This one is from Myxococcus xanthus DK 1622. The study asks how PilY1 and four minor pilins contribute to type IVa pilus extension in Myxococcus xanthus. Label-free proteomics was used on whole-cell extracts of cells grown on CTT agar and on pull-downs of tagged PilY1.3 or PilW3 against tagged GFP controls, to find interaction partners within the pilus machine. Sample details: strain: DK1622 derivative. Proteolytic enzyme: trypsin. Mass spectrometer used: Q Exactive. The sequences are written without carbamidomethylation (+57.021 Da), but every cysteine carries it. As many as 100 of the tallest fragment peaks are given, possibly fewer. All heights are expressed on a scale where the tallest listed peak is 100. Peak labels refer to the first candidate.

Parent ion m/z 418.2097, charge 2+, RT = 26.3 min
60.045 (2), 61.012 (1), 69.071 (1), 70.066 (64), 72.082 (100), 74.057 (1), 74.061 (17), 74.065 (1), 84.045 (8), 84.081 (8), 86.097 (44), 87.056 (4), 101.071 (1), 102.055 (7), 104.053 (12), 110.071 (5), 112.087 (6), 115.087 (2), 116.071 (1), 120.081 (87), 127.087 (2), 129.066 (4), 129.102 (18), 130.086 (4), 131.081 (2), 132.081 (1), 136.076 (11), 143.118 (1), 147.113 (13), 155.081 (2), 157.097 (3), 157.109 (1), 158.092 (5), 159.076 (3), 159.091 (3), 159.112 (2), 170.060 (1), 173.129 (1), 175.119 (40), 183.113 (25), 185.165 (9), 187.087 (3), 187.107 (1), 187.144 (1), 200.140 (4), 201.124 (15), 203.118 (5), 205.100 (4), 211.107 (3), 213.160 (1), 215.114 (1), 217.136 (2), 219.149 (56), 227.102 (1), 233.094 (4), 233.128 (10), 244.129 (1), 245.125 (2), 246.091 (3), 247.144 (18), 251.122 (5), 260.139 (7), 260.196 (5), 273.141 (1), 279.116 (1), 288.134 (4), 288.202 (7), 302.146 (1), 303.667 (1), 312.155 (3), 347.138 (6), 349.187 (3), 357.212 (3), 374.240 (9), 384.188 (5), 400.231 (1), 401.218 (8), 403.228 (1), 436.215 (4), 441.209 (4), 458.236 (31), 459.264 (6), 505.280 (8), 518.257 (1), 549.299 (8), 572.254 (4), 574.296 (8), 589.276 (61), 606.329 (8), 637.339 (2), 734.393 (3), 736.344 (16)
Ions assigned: {"y1 +R": 175.12, "y3 +PE": 401.22, "y4 +G": 458.24, "y5 +M": 589.28, "y6 +F": 736.34, "b2 +VF": 247.14, "y1-H2O": 157.11, "y1-NH3": 158.09, "y3-NH3": 384.19, "y4-NH3": 441.21, "y5-NH3": 572.25, "a2": 219.15, "GP-CO internal": 127.09, "GP internal": 155.08, "PE internal": 227.10, "FM-CO internal": 251.12, "FM internal": 279.12, "Imm-P": 70.07, "Imm-V": 72.08, "Imm-E-H2O": 84.05, "Imm-E": 102.06, "Imm-M": 104.05, "Imm-R-NH3": 112.09, "Imm-F": 120.08}
Peptide: VFMGPER
Estimated probability: 99%
PTMs: none | Chemical formula: C37H58N10O10S | Intensity explained: 61% | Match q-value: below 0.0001 | Protein match: ATP-dependent zinc metalloprotease FtsH (ftsH, Q1D491) | Protein positions: 395-401 | Species: Myxococcus xanthus | Measured neutral mass: 834.405 Da